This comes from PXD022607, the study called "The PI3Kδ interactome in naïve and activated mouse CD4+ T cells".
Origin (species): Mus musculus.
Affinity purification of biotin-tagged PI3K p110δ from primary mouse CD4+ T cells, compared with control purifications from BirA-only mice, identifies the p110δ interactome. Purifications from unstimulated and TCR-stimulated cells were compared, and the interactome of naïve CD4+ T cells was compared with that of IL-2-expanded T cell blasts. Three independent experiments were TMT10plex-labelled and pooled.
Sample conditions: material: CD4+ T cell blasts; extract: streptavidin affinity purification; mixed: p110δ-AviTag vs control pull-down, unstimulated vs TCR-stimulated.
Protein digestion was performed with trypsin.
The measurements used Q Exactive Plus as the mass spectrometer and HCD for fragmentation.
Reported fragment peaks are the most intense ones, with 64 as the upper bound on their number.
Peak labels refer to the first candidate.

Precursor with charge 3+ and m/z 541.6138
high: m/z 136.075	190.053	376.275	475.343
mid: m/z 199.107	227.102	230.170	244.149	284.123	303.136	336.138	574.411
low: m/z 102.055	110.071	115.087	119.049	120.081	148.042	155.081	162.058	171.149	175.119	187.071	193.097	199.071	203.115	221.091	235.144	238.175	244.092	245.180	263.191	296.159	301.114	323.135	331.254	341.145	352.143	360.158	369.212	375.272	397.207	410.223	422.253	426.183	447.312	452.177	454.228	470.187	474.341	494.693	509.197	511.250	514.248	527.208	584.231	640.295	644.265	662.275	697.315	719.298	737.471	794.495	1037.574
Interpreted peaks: y1 (376.275); y2 (475.343); y2 2+ (238.175); y3 (574.411); y4 (737.471); y5 (794.495); y8 (1037.574); b1 (190.053); b2 (303.136); b3 (360.158); b3-CH4SO (296.159); a1 (162.058); internal GP (155.081); internal EG (187.071); internal GY-CO (193.097); internal PE-CO (199.107); internal GY (221.091); internal PE (227.102); internal EGG (244.092); internal GPE (284.123); internal GGEG (301.114); internal GPEG (341.145); internal LGPE (397.207); internal PEGGE (470.187); internal PEGGEG (527.208); imm(E) (102.055); imm(Y) (136.075); tag ion (230.170)
Candidate sequences: {"(ac)-M(ox)LGPEGGEGYVVK(tmt)": "firm"}
Modifications: acetylation on the N-terminus, oxidation on M1 and a TMT 6/10/11-plex tag on K13 | Mass error: -1.8 ppm | Intensity explained: 81% | Cleavages seen: 9 of 12 | Taxon: Mus musculus | Neutral mass: 1621.820 Da | Residues the ladder does not order: P4-E5, G6-E8